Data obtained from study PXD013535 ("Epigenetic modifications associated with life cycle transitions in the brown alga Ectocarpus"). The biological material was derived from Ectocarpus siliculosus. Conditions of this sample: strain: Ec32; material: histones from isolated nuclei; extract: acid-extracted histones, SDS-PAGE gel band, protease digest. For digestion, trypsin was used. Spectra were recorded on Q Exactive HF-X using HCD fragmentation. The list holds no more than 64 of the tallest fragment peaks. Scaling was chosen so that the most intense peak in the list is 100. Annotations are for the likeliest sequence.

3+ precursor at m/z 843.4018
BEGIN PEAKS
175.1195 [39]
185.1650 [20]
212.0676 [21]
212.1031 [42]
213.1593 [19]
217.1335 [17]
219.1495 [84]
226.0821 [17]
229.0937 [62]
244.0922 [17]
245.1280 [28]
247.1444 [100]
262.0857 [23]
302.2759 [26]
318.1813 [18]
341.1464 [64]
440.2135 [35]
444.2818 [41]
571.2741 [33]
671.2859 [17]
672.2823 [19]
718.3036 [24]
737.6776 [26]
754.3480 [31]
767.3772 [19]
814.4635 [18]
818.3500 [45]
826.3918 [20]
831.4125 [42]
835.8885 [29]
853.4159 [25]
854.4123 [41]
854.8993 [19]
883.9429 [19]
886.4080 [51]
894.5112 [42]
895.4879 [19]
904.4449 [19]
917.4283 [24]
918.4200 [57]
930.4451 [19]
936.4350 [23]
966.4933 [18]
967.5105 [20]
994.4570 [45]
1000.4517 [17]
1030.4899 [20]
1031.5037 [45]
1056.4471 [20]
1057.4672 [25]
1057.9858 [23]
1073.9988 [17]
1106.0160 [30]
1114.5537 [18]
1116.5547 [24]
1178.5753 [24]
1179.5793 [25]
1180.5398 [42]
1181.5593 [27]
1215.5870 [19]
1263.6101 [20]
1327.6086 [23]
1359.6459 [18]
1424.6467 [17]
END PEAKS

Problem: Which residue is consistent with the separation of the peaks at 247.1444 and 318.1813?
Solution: Here the gap is 71.0369, a match for alanine (A) with its residue mass of 71.0371.

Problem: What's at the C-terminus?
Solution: Arginine (R)

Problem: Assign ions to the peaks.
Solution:
y1 175.1195
y4 571.2741
y5 718.3036
y6 831.4125
y7 994.4570
y8 1180.5398
y9 1327.6086
y13++ 835.8885
y14++ 886.4080
y16++ 1000.4517
y17++ 1057.4672
y18++ 1106.0160
y18+++ 737.6776
b2 247.1444
b3 318.1813
y9-CH4SO 1263.6101
y14-CH4SO++ 854.4123
a2 219.1495
internal PNE 341.1464
internal PNEV 440.2135

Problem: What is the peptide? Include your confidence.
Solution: VFAPNEVTGASQFWYLM[Oxidation]HQMR, probability 95%